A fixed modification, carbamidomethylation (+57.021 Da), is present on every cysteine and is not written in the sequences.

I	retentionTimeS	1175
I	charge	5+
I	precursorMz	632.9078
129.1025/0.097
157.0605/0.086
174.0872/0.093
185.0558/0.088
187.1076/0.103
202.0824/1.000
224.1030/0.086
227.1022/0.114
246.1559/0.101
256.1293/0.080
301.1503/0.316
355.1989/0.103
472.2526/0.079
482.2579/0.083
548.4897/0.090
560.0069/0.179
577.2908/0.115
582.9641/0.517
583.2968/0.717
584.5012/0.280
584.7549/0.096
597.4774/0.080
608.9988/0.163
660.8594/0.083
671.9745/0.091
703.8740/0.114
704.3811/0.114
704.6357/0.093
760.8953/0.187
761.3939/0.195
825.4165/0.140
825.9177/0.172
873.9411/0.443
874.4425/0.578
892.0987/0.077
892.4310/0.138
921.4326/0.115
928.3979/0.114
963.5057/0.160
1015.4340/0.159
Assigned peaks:
y2 246.1559
y4 472.2526
y8 963.5057
y8^2+ 482.2579
y12^2+ 703.8740
y13^2+ 760.8953
y14^2+ 825.4165
y15^2+ 873.9411
y15^3+ 582.9641
y24^3+ 892.0987
b2 202.0824
b3 301.1503
b2-17 185.0558
a2 174.0872
int. VS 187.1076
int. PE 227.1022
int. EKP 355.1989
y15^3+ isotope 583.2968
y12^2+ isotope 704.3811
y13^2+ isotope 761.3939
y14^2+ isotope 825.9177
y15^2+ isotope 874.4425
y24^3+ isotope 892.4310
Sequences that fit:
1. SNVVSPTKNEDN[+0.9840]GAPENSVEKPHEKPEAR (prob. 60%)
2. SNVVSPTKN[+0.9840]EDNGAPENSVEKPHEKPEAR (prob. 15%)
3. SNVVSPTKNEDNGAPEN[+0.9840]SVEKPHEKPEAR (prob. 10%)
4. another sequence or form (prob. 15%)
Localization is not certain.
Organism: Homo sapiens
Neutral mass: 3159.503 Da

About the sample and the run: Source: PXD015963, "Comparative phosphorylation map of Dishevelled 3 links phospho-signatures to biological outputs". Derived from Homo sapiens. The sample: strain: HEK293T; material: cells, anti-FLAG immunoprecipitate (DVL3 gel band); genotype: FLAG-DVL3 overexpression; treatment: CK1ε co-expression; extract: TiO2 phosphopeptide enrichment. The peptides come from proteins digested with trypsin. Instrument and fragmentation method: LTQ Orbitrap Elite, HCD.